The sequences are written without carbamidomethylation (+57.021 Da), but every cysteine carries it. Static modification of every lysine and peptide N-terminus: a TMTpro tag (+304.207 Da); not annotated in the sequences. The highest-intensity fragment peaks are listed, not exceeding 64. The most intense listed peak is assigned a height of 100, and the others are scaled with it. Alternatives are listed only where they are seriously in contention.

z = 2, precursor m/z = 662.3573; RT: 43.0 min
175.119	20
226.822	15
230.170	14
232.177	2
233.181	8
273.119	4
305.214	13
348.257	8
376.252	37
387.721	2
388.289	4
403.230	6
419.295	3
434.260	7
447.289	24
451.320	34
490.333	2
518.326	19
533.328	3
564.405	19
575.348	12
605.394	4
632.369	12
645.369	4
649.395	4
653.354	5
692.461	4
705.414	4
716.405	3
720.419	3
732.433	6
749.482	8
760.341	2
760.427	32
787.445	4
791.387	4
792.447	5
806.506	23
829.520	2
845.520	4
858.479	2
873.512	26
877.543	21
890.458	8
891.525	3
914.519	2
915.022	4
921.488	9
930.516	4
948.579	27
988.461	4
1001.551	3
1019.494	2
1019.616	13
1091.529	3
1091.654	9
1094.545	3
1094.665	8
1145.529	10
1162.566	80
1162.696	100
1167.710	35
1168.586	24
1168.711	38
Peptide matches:
- EVTASEIDR	high, 90%
Modifications: only the fixed ones
Elemental formula: C49[13C]7H95N13[15N]2O21
Precursor mass error: -0.2 ppm
Bond coverage: 6 of 8
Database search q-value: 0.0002
From protein: Cell division protein FtsA (ftsA, Q6MIG8)
Position in protein: 104-112
Protein's organism: Bdellovibrio bacteriovorus
Residues whose order the peaks leave open: T3-A4, I7-D8
Assigned peaks: y(1) = 175.12, y(2)-NH3 = 273.12, intact tag = 305.21, y(3) = 403.23, b(1) = 434.26, b(2) = 533.33, p-H2O²⁺ = 653.35, b(4) = 705.41, y(7) = 791.39, b(5) = 792.45, y(8) = 890.46, b(6) = 921.49

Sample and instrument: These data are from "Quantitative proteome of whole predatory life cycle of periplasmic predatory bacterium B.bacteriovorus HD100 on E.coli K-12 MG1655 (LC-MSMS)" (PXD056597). The sample material stems from Bdellovibrio bacteriovorus HD100. Sample conditions: strain: HD100 and K-12 MG1655; material: cell pellet; genotype: wild type; medium: Ca/HEPES buffer. Digest: trypsin. The data come from Orbitrap Fusion Lumos.